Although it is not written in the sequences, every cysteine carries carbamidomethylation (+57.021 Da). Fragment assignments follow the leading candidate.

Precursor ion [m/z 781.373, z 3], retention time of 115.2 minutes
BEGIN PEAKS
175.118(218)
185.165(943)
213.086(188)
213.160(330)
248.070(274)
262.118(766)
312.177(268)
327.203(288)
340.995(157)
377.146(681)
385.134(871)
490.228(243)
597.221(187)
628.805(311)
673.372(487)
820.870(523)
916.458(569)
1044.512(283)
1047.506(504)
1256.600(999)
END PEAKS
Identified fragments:
| m/z | ion |
|---|---|
| 175.118 | y1 |
| 312.177 | y2 |
| 673.372 | y5 |
| 916.458 | y8 |
| 1044.512 | y9 |
| 1256.600 | y11 |
| 628.805 | y11++ |
| 820.870 | y15++ |
| 213.160 | b2 |
| 327.203 | b3 |
| 185.165 | a2 |
| 213.086 | internal PD |
| 262.118 | internal NF |
| 377.146 | internal NFD |
| 385.134 | internal PDGD |
| 490.228 | internal INFD |
Interpretation: VINFDLPDGDPDQGADTFIHR (prob. 0.90)
Mods: none | Theoretical neutral mass: 2341.0975 Da | Explained intensity: 88% | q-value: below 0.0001 | Order taken from the database: V1-I2, F4-L6, P7-D10, P11-D12, G14-D16, T17-I19

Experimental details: Sample organism: Caenorhabditis elegans. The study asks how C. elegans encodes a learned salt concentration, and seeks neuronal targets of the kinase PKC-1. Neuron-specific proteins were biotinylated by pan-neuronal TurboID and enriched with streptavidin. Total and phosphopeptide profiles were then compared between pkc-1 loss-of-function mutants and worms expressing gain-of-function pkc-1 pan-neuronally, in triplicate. Recorded for this sample: material: whole animals, neuronal proteins labelled by TurboID; genotype: pan-neuronal pkc-1(A160E) gain of function; pan-neuronal TurboID; time: young adult; extract: streptavidin-enriched proteins, total peptides. The digestion used trypsin. Peptides were fragmented with HCD and the spectra were recorded on Q Exactive HF.